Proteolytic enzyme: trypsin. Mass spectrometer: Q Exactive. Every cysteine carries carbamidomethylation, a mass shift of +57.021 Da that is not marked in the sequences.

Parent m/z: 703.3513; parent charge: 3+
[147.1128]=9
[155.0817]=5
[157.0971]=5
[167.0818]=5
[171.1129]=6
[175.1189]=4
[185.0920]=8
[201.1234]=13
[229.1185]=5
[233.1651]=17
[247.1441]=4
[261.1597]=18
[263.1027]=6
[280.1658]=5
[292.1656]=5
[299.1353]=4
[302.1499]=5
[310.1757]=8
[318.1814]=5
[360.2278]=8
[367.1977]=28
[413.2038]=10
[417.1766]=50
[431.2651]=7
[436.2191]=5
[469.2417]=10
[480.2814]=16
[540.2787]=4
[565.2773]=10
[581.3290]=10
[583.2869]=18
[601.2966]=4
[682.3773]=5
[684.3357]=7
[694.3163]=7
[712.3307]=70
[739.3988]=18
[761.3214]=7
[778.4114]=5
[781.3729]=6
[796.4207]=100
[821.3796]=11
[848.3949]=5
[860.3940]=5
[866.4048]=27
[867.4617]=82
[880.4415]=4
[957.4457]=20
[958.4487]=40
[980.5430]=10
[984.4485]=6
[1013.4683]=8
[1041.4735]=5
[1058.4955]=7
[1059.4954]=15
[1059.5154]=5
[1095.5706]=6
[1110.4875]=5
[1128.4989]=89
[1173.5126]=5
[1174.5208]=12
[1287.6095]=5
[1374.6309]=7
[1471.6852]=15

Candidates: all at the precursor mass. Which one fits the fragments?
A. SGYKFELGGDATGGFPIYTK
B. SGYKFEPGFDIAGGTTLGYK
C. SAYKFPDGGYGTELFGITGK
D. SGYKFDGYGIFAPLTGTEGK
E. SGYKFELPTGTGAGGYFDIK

Answer: B
For the b and y ions, the match counts are 5 for A, 17 for B, 2 for C, 3 for D and 5 for E.

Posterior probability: 0.99
Peak annotations: 147.1128 (y1); 155.0817 (PG internal); 171.1129 (LG internal); 201.1234 (DI-CO internal); 229.1185 (DI internal); 263.1027 (FD internal); 292.1656 (y2-H2O); 302.1499 (PGF internal); 310.1757 (y2); 367.1977 (y3); 417.1766 (PGFD internal); 436.2191 (b4); 480.2814 (y4); 565.2773 (b5-H2O); 581.3290 (y5); 583.2869 (b5); 601.2966 (PGFDIA internal); 682.3773 (y6); 684.3357 (a6); 694.3163 (b6-H2O); 712.3307 (b6); 739.3988 (y7); 778.4114 (y8-H2O); 796.4207 (y8); 848.3949 (b8-H2O); 866.4048 (b8); 867.4617 (y9); 980.5430 (y10); 1013.4683 (b9); 1095.5706 (y11); 1110.4875 (b10-H2O); 1128.4989 (b10)